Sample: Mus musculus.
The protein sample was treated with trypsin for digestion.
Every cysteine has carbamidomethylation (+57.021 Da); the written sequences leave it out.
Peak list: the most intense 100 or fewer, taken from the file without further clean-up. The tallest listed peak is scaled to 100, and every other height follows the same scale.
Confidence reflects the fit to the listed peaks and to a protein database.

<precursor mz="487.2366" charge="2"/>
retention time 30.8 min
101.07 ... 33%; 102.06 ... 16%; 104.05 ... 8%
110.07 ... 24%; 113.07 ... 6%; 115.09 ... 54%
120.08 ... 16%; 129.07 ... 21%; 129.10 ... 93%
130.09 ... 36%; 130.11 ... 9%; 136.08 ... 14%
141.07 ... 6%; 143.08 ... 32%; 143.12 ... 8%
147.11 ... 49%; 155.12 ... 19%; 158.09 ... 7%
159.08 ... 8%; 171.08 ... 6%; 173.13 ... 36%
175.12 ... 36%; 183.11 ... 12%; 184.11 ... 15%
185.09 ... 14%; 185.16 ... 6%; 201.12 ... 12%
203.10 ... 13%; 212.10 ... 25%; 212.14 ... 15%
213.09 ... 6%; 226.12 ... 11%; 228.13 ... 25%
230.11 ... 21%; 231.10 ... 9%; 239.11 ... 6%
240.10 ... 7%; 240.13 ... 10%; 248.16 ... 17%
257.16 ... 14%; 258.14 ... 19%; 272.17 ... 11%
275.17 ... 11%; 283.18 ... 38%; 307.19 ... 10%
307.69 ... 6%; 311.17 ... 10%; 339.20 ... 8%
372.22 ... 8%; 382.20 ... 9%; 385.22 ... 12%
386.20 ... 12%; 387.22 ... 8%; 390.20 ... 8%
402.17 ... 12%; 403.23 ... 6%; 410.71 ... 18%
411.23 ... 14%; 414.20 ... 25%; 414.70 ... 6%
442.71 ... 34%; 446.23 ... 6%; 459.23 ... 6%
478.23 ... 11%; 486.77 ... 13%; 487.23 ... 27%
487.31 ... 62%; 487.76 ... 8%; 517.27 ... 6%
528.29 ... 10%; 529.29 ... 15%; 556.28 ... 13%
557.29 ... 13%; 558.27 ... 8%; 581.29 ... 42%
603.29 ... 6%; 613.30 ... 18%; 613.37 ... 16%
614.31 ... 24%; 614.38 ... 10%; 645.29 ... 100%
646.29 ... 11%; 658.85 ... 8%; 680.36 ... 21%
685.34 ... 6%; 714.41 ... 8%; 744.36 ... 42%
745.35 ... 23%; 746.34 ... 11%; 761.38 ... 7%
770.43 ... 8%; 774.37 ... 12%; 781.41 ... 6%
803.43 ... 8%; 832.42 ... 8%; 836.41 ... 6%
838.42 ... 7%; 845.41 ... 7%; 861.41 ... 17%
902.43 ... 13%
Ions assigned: 147.11 y1; 248.16 y2; 411.23 y3; 558.27 y4; 645.29 y5; 744.36 y6; 845.41 y7; 902.43 y8; 129.07 b2; 230.11 b3; 129.10 y1-H2O; 130.09 y1-NH3; 581.29 y5-CH4SO; 680.36 y6-CH4SO; 781.41 y7-CH4SO; 414.20 y7-H2O++; 442.71 y8-H2O++; 212.10 b3-H2O; 311.17 b4-H2O; 101.07 a2; 478.23 precursor-H2O++; 487.23 precursor++; 240.13 internal-GTV-H2O; 258.14 internal-GTV; 104.05 imm(M); 136.08 imm(Y); 130.11 y1-H2O isotope; 414.70 y7-H2O++ isotope; 646.29 y5 isotope
Proposed peptides:
1. AGTVSM(ox)YTK, probability 99%
Mods: oxidation on M6
Elemental formula: C41H68N10O15S
Precursor error: +0.0 ppm
Share of listed intensity explained: 43%
Bonds covered: 8 of 8
Source protein: NAD(P) transhydrogenase, mitochondrial (Nnt, Q61941)
Protein positions: 463-471
Organism: Mus musculus
Observed mass: 972.459 Da
Residues whose order the peaks leave open: none